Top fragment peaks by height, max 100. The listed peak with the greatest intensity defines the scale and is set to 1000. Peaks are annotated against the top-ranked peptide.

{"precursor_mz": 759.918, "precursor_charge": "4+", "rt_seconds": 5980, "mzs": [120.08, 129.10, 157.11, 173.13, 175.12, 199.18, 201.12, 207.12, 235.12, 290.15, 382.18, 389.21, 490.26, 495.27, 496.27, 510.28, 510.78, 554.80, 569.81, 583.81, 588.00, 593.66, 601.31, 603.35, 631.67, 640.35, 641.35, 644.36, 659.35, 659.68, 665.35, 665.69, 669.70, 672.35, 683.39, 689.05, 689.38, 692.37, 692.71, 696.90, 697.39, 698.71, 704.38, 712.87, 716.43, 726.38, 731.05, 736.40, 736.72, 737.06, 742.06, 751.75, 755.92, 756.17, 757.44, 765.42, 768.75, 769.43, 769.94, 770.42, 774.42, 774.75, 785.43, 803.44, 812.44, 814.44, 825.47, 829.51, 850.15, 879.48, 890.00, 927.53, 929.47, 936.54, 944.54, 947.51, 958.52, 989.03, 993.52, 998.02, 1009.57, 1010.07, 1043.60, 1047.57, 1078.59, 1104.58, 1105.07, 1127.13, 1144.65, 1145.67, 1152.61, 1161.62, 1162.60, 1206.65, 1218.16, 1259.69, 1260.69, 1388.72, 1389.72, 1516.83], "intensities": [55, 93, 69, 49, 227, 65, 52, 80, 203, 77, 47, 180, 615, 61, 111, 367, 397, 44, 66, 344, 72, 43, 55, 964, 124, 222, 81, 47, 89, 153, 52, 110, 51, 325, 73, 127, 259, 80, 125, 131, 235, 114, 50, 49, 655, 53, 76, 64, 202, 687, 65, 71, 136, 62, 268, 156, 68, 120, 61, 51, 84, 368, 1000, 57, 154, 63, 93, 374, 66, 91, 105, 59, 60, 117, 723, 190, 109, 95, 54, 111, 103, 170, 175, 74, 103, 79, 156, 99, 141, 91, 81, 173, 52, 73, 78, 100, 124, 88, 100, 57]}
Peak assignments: 175.12 y1 +R | 290.15 y2 +D | 389.21 y3 +V | 490.26 y4 +T | 603.35 y5 +L | 716.43 y6 +L | 829.51 y7 +L | 944.54 y8 +D | 1043.60 y9 +V | 1144.65 y10 +T | 1259.69 y11 +D | 1388.72 y12 +E | 1516.83 y13 +K | 879.48 y15++ +LQ | 1009.57 y17++ +FI | 601.31 b5 | 672.35 b6 +A | 785.43 b7 +I | 510.28 b9++ +PH | 583.81 b10++ +F | 640.35 b11++ +I | 696.90 b12++ +L | 631.67 b16+++ | 665.35 b17+++ +T | 1104.58 b19++ +VD | 736.72 b19+++ | 774.42 b20+++ +L | 157.11 y1-H2O | 927.53 y8-NH3 | 814.44 y14-NH3++ | 1152.61 b20-NH3++ | 757.44 a7 | 173.13 TV-CO internal | 201.12 TV internal | 207.12 PH-CO internal | 235.12 PH internal | 495.27 IPHF internal | 120.08 imm(F) | 510.78 b9++ iso1 | 1010.07 y17++ iso1 | 1105.07 b19++ iso1 | 1260.69 y11 iso1 | 1389.72 y12 iso1
Top candidate: RPFEAAIPHFILQKEDTVDLLLTVDR - confident, 99%
Formula: C139H222N36O40; Monoisotopic mass: 3035.6444 Da; Explained intensity: 61%; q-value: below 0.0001; Taxon: Toxoplasma gondii; Neutral mass: 3035.643 Da; Residues the ladder does not order: R1-A5, P8-H9

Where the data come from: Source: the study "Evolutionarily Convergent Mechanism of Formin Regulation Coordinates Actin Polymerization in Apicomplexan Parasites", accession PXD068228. In terms of species, the sample is from Toxoplasma gondii ME49. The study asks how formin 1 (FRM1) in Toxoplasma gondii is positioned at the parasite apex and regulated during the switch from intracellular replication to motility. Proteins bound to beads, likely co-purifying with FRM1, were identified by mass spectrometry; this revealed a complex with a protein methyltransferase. The sample: strain: ME49; extract: in-gel tryptic digest. Enzyme: trypsin. These spectra were measured on Orbitrap Eclipse.